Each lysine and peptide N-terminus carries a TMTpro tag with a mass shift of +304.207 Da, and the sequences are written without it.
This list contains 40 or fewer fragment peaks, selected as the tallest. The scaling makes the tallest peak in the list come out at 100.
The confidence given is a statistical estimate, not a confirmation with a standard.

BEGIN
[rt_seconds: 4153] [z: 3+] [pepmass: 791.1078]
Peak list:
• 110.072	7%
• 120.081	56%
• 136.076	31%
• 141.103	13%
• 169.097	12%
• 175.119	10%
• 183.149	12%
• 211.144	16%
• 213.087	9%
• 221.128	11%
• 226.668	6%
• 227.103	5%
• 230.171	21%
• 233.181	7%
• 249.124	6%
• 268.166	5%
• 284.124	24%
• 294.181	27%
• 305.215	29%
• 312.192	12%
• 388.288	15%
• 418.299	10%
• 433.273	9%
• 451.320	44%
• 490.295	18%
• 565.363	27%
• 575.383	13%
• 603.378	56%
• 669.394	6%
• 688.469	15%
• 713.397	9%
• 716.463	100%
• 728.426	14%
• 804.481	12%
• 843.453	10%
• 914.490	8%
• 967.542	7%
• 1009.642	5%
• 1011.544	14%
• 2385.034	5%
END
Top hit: QGLLPLTFADPADYNK, probability 99%
Modified residues: only the fixed ones
Chemical formula: C97[13C]14H173N21[15N]4O31
Theoretical neutral mass: 2370.3080 Da
Mass error: -2.7 ppm
Bonds covered: 10 of 15
Protein: Aconitate hydratase, mitochondrial (ACO2, Q99798)
Residues: 702-717
Protein's organism: Homo sapiens
Neutral mass: 2370.302 Da
Assignments:
- 451.32: y(1)
- 565.36: y(2)
- 728.43: y(3)
- 843.45: y(4)
- 914.49: y(5)
- 1011.54: y(6)
- 433.27: b(1)
- 490.30: b(2)
- 603.38: b(3)
- 716.46: b(4)
- 1009.64: b(7)-H2O
- 575.38: a(3)
- 688.47: a(4)
- 141.10: PA-CO internal
- 169.10: PA internal
- 183.15: LP-CO internal
- 211.14: LP internal
- 213.09: DP internal
- 221.13: TF-CO internal
- 249.12: TF internal
- 284.12: ADP internal
- 294.18: PLT-H2O internal
- 312.19: PLT internal
- 120.08: imm(F)
- 136.08: imm(Y)
- 305.22: intact tag

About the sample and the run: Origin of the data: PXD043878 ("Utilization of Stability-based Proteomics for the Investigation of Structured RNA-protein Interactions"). Origin (species): Homo sapiens. Digestion of the proteins employed trypsin. Peptides were fragmented with HCD and the spectra were recorded on Orbitrap Exploris 480.